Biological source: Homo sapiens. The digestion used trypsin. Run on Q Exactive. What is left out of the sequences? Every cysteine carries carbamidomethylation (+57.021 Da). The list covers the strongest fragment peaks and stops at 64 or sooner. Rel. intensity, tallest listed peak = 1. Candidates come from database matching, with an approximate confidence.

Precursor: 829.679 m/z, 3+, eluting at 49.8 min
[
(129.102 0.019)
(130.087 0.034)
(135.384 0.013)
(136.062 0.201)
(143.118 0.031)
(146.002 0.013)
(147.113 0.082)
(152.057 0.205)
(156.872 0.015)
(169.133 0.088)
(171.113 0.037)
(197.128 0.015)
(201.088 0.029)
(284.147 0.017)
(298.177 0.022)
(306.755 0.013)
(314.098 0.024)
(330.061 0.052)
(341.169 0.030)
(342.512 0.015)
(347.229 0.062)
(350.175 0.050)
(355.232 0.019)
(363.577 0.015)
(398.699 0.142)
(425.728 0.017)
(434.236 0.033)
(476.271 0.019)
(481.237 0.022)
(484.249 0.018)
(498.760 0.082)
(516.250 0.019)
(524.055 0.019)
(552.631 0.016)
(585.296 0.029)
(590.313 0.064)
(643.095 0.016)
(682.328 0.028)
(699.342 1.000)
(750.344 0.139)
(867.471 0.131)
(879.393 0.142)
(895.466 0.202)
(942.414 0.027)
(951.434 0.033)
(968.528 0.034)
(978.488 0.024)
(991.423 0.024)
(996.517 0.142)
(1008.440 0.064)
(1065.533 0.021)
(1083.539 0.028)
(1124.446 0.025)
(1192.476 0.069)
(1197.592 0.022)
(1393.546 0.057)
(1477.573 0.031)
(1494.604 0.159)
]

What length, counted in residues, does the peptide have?
21 amino acid residues.

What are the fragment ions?
m/z 147.11: y1
m/z 347.23: y3
m/z 476.27: y4
m/z 590.31: y5
m/z 750.34: y6
m/z 879.39: y7
m/z 1008.44: y8
m/z 484.25: b4
m/z 585.30: b5
m/z 699.34: b6
m/z 350.18: b6(2+)
m/z 398.70: b7(2+)
m/z 895.47: b8
m/z 996.52: b9
m/z 498.76: b9(2+)
m/z 1083.54: b10
m/z 1197.59: b11
m/z 129.10: y1-18
m/z 130.09: y1-17
m/z 1192.48: y10-98
m/z 1393.55: y12-98
m/z 1494.60: y13-98
m/z 284.15: b5-18(2+)
m/z 682.33: b6-17
m/z 341.17: b6-18(2+)
m/z 978.49: b9-18
m/z 1065.53: b10-18
m/z 867.47: a8
m/z 169.13: internal PV-28
m/z 197.13: internal PV
m/z 298.18: internal PVT

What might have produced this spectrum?
RPTETNPVTSNS(ph)DEECNETVK (98%)

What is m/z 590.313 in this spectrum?
That peak, m/z 590.313, is y5: the last 5 residues (NETVK), charge 1+.

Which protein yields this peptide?
Transcriptional regulator ATRX (ATRX, P46100), residues 666 to 686.

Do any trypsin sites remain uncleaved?
No, none.